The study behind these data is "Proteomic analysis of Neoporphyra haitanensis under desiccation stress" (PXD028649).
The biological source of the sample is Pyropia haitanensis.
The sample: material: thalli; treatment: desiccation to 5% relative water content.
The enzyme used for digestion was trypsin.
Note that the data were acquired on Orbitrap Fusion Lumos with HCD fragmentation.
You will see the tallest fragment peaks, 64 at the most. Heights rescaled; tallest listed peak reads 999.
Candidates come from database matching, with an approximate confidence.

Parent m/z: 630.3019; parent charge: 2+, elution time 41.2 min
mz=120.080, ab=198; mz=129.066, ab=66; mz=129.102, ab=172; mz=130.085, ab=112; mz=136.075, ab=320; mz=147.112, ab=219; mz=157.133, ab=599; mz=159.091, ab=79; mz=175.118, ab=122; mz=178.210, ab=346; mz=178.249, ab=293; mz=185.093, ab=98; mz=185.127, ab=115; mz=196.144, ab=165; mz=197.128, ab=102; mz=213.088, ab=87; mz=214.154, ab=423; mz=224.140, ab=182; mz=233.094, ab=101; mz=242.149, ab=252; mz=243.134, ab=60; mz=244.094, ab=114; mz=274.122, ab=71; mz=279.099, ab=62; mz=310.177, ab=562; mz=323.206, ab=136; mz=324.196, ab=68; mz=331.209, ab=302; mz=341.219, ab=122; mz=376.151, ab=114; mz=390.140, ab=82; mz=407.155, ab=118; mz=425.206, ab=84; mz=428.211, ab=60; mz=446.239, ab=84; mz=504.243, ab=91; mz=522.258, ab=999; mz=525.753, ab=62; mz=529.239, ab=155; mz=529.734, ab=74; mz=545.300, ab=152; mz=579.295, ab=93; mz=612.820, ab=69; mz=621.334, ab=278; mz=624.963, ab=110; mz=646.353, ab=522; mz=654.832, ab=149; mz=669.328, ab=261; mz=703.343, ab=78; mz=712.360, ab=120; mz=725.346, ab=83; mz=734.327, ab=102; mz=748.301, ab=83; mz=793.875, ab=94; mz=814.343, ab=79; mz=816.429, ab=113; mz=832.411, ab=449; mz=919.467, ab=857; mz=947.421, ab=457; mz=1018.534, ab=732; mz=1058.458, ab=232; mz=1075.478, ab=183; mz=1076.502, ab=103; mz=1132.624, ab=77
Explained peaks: 522.258 is y4; 157.133 is a2; 310.177 is y2; 947.421 is y7; 136.075 is immonium Y; 669.328 is y5; 1058.458 is y8-17; 147.112 is y1; 120.080 is immonium F; 1075.478 is y8; 129.102 is y1-18; 529.239 is y8-18(2+); 407.155 is internal QDY; 185.127 is b2; 376.151 is internal PDY; 130.085 is y1-17; 504.243 is y4-18; 425.206 is y3; 529.734 is y8-17(2+); 428.211 is b4
Proposed sequence: ALQDYFPDYK
ID confidence: confident, 99%
Other contenders: -
Modifications: none
Elemental formula: C60H82N12O18
Calculated mass: 1258.5870 Da
Error: +1.8 ppm
Share of listed intensity explained: 40%
Bond coverage: 8 of 9
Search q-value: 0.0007